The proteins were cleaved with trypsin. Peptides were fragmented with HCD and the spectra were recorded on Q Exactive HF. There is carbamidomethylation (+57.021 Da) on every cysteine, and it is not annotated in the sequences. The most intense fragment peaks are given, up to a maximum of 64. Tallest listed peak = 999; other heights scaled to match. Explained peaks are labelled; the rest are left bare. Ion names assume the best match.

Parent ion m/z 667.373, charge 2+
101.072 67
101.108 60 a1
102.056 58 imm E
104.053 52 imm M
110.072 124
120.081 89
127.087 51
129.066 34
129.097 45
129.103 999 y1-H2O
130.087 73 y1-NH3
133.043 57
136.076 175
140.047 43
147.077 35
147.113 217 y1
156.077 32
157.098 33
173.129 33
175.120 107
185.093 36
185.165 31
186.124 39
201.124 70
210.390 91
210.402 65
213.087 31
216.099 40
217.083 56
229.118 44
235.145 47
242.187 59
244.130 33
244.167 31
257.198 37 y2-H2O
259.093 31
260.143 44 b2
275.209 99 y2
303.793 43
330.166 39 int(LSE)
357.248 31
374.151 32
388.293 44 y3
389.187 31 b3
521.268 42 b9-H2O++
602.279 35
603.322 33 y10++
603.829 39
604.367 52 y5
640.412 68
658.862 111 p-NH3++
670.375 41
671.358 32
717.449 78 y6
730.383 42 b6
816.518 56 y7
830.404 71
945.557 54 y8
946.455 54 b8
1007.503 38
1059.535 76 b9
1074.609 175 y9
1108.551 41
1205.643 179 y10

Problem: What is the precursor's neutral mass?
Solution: 1332.731 Da, i.e. (m/z − 1.00728) × 2.

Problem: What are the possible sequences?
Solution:
1. KMEEVLSELKK (confidence 99%)

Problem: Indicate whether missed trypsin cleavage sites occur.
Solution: 2, C-terminal to K1 and K10.